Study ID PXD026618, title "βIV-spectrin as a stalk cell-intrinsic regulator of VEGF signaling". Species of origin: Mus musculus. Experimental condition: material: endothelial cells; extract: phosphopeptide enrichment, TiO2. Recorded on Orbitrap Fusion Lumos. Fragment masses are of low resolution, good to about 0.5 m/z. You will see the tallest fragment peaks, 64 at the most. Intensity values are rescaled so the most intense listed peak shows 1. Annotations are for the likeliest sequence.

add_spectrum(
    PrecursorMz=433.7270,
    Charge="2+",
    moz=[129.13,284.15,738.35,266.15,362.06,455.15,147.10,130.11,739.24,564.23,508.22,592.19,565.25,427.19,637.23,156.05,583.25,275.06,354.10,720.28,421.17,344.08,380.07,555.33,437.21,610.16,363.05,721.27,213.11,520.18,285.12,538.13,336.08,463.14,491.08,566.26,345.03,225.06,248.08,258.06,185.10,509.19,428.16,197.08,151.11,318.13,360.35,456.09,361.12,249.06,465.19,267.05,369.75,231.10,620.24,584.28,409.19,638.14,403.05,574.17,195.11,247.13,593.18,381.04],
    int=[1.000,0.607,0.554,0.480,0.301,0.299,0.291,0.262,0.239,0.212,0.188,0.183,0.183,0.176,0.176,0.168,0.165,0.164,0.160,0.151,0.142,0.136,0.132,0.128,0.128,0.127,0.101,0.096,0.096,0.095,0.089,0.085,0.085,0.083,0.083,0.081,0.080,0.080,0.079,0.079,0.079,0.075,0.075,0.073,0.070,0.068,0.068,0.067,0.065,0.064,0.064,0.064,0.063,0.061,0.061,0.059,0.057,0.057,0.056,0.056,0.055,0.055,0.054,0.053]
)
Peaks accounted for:
y1: 147.10
y2: 275.06
y7: 738.35
y7++: 369.75
b4: 354.10
b6: 592.19
b7: 720.28
y1-H2O: 129.13
y2-NH3: 258.06
y6-H3PO4: 583.25
b3-NH3: 266.15
b4-H2O: 336.08
b5-H3PO4: 437.21
b6-H2O: 574.17
a6: 564.23
b6 13C: 593.18
y7 13C: 739.24
Proposed peptide: KGPAT[+79.9663]GKK
Est. probability: 40%
Not ruled out: QQPTHQK [30%]; KKPAS[+79.9663]QK [20%]; KTESHHK [5%]
Measured neutral mass: 865.439 Da